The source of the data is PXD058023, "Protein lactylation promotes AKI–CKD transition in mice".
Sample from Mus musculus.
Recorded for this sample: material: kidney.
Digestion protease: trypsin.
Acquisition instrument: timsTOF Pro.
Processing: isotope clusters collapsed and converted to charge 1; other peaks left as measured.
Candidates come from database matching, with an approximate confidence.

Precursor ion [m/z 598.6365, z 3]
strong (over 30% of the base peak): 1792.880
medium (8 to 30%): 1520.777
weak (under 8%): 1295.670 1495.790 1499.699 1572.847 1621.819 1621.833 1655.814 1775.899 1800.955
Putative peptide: TATPQQAQEVHEK[Carboxymethyl]LR (30%); alternatively something unlisted (70%)
Observed mass: 1792.888 Da
Annotation:
1520.777: y12
1621.833: y13
1295.670: y10